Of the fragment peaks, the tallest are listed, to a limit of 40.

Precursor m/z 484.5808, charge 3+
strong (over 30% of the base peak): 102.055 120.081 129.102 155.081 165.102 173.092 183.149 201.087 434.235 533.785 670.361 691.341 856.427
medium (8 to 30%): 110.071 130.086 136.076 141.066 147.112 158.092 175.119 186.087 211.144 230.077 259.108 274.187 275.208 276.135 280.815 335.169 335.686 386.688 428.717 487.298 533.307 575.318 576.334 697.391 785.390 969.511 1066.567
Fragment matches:
- 175.119: y1
- 434.235: y4
- 533.307: y5
- 670.361: y6
- 335.686: y6++
- 785.390: y7
- 856.427: y8
- 428.717: y8++
- 969.511: y9
- 1066.567: y10
- 533.785: y10++
- 201.087: b2
- 158.092: y1-NH3
- 165.102: y3-H2O++
- 173.092: a2
- 183.149: int(PL-CO)
- 186.087: int(AN)
- 211.144: int(PL)
- 102.055: imm. E
- 110.071: imm. H
Possible peptides:
1) AEANPLADHVSATR (99%)
Modified residues: none; Elemental formula: C60H98N20O22; Mass error: +2.8 ppm; Source protein: E3 ubiquitin-protein ligase MARCHF5 (MARCHF5, Q9NX47); Residues: 195-208; Taxon: Homo sapiens; Observed mass: 1450.721 Da

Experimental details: This one is from Homo sapiens. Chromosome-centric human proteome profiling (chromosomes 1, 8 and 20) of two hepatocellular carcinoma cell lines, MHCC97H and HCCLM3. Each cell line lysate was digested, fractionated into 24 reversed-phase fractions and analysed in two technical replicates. Experimental condition: run type: fraction series; strain: MHCC97H; material: cells; health: hepatocellular carcinoma; method: Q Exactive, data-dependent LC-MS/MS. The data were collected using HCD fragmentation.